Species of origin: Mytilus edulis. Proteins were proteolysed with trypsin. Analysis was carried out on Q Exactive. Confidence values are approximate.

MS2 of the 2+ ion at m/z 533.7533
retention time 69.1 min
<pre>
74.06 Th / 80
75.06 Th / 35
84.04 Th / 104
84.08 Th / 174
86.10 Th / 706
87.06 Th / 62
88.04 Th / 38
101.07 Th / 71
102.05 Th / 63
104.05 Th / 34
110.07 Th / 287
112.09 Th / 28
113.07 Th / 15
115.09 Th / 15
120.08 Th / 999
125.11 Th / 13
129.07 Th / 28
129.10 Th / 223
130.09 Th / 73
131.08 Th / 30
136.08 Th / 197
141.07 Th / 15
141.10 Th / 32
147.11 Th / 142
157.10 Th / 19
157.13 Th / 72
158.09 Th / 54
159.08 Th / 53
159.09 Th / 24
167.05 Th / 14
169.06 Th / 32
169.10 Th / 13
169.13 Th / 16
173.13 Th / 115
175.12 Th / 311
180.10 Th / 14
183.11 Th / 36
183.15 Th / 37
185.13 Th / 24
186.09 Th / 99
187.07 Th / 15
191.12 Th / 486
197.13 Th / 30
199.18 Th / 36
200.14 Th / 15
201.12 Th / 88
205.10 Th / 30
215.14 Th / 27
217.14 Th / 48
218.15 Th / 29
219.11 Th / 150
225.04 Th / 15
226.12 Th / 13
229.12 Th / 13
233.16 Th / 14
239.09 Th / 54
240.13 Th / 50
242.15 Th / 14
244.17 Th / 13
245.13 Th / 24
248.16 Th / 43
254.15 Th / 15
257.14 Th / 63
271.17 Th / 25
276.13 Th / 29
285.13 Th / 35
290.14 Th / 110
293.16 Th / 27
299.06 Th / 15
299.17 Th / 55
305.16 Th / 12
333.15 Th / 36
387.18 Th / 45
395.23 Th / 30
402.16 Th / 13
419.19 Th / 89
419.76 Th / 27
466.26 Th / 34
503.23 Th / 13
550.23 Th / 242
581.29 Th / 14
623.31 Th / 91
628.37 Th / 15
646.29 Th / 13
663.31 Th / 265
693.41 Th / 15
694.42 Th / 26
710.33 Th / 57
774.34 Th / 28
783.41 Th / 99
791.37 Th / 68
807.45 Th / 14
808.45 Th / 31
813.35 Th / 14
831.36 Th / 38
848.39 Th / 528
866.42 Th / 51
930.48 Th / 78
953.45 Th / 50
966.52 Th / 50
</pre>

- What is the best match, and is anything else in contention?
  AFGQLMEDR
Reliability: 99%

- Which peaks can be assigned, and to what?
  84.04 imm E-H2O
86.10 imm L/I
88.04 imm D
101.07 imm Q
102.05 imm E
104.05 imm M
112.09 imm R-NH3
120.08 imm F
158.09 y1-NH3
175.12 y1
186.09 GQ internal
191.12 a2
205.10 FG internal
217.14 LM-CO internal
219.11 b2
242.15 QL internal
245.13 LM internal
276.13 b3
290.14 y2
299.17 GQL internal
333.15 FGQ internal
387.18 y6-H2O(2+)
402.16 y3-NH3
419.19 y3
550.23 y4
646.29 y5-NH3
663.31 y5
774.34 y6-NH3
791.37 y6
831.36 y7-NH3
848.39 y7